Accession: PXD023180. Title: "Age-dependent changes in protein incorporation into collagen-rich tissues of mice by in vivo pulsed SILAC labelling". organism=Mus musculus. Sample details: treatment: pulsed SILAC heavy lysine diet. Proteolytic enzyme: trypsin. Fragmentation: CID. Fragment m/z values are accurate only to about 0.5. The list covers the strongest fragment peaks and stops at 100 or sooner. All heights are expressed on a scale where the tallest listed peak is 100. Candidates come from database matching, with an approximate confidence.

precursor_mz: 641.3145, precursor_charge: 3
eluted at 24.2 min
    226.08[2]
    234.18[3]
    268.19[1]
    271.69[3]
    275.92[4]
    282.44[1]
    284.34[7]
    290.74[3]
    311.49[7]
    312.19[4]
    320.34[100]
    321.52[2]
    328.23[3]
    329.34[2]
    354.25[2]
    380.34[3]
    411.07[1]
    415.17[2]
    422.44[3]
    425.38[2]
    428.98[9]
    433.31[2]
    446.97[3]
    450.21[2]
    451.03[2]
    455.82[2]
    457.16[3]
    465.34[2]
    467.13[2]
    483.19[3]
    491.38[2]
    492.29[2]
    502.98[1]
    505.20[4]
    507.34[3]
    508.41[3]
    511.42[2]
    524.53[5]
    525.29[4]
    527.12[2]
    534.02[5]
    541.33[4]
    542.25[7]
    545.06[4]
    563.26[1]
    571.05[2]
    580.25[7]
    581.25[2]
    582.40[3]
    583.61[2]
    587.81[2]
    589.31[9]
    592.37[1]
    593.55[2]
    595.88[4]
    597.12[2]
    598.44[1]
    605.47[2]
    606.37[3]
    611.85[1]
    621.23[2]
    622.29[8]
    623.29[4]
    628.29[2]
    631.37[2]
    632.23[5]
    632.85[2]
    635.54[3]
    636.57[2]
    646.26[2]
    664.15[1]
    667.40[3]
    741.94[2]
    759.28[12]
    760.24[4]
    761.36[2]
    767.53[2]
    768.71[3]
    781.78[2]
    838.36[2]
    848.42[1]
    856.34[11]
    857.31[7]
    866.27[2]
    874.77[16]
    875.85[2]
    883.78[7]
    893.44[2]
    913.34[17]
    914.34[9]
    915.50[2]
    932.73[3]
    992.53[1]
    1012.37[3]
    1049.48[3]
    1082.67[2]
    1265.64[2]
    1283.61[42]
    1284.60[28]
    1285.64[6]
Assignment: RGPRGDP(ox)GTVGPP(ox)GPMGER - 0.70
Measured neutral mass: 1920.922 Da
Peak assignments: 320.34 (b6++) | 428.98 (y8++) | 455.82 (b9++) | 534.02 (b11++) | 582.40 (b12++) | 589.31 (y5) | 622.29 (b6-NH3) | 623.29 (b6-NH3 isotope) | 646.26 (y6) | 667.40 (b14++) | 759.28 (y7) | 760.24 (y7 isotope) | 856.34 (y8) | 857.31 (y8 isotope) | 874.77 (b18++ or y18-H2O++) | 913.34 (y9) | 914.34 (y9 isotope) | 1012.37 (y10) | 1283.61 (y13) | 1284.60 (y13 isotope)